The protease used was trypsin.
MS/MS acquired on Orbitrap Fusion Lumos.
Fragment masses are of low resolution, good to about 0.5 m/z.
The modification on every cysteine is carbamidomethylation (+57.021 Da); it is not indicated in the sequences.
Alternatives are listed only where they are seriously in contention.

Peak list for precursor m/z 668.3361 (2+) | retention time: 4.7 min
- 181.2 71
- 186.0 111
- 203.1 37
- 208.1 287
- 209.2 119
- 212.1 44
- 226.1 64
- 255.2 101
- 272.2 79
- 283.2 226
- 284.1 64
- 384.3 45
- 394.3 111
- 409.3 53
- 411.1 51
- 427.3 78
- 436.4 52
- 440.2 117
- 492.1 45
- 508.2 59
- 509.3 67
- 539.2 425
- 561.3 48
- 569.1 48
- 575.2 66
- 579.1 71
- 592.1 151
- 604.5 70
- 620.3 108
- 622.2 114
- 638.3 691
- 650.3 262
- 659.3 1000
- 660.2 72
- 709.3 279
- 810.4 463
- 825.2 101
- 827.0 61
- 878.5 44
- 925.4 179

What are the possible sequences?
QPGQDTAPTPAPR 0.99

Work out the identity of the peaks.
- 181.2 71 unassigned
- 186.0 111 unassigned
- 203.1 37 unassigned
- 208.1 287 b2-H2O
- 209.2 119 unassigned
- 212.1 44 unassigned
- 226.1 64 b2
- 255.2 101 a3 or y2-NH3
- 272.2 79 y2
- 283.2 226 b3
- 284.1 64 unassigned
- 384.3 45 unassigned
- 394.3 111 unassigned
- 409.3 53 unassigned
- 411.1 51 b4
- 427.3 78 unassigned
- 436.4 52 unassigned
- 440.2 117 y4
- 492.1 45 unassigned
- 508.2 59 b5-H2O
- 509.3 67 b5-NH3
- 539.2 425 unassigned
- 561.3 48 unassigned
- 569.1 48 unassigned
- 575.2 66 unassigned
- 579.1 71 unassigned
- 592.1 151 unassigned
- 604.5 70 unassigned
- 620.3 108 y6-H2O
- 622.2 114 unassigned
- 638.3 691 y6
- 650.3 262 unassigned
- 659.3 1000 parent-H2O 2+
- 660.2 72 unassigned
- 709.3 279 y7
- 810.4 463 y8
- 825.2 101 unassigned
- 827.0 61 unassigned
- 878.5 44 b9-H2O
- 925.4 179 y9

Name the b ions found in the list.
b2, b3 and b4.